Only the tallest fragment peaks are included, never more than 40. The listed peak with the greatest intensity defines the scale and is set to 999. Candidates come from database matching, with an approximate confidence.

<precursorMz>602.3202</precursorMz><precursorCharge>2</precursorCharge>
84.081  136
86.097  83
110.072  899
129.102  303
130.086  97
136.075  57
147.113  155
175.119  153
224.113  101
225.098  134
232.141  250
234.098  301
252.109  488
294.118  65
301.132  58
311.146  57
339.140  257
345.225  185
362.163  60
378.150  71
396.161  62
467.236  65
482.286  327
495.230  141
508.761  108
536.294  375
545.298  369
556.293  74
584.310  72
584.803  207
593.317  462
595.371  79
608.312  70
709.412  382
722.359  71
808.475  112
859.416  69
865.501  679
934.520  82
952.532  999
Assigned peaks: y1 (175.119) | y2 (232.141) | y3 (345.225) | y4 (482.286) | y5 (595.371) | y6 (709.412) | y7 (808.475) | y8 (865.501) | y9 (952.532) | y10^2 (545.298) | b3 (252.109) | b4 (339.140) | b5 (396.161) | b6 (495.230) | b8 (722.359) | b9 (859.416) | y9-H2O (934.520) | y10-H2O^2 (536.294) | b3-H2O (234.098) | b5-H2O (378.150) | a3 (224.113) | a4 (311.146) | a6 (467.236) | precursor-H2O^2 (593.317) | internal HS (225.098) | immonium L/I (86.097) | immonium H (110.072)
Proposed sequence: GGHSGVNIHLGR
Estimated probability: 99%
Lower-ranked matches: -
PTMs: none
Explained intensity: 83%
Observed mass: 1202.626 Da

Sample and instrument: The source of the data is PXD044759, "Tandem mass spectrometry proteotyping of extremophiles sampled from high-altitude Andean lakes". The sample: organism: unclassified Chromatiaceae bacterium; strain: isolate SS13; material: cells. Digestion: trypsin. Source instrument: Q Exactive HF.